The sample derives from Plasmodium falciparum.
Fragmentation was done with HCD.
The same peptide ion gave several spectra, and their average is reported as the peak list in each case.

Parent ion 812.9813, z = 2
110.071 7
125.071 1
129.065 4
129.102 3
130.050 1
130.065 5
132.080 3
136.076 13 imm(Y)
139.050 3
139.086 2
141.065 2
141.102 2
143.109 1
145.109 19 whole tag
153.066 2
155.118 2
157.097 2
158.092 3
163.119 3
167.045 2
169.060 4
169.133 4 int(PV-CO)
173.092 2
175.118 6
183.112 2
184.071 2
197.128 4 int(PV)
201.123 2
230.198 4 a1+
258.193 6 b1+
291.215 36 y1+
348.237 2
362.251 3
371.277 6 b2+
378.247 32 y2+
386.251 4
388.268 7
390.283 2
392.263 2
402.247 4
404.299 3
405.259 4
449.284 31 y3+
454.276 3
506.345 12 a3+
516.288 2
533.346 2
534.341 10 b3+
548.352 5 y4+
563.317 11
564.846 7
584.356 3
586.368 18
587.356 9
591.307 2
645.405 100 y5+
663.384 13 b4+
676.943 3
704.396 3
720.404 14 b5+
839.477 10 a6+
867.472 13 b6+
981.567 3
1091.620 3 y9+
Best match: (+144.10)-LLYEGFIPVASK(+144.10), probability 99%
Mods: an iTRAQ 4-plex tag on the N-terminus and an iTRAQ 4-plex tag on K12; Chemical formula: C73[13C]6H125N15[15N]2O19; Calculated mass: 1623.9480 Da; Intensity explained: 67%; Bonds covered: 11 of 11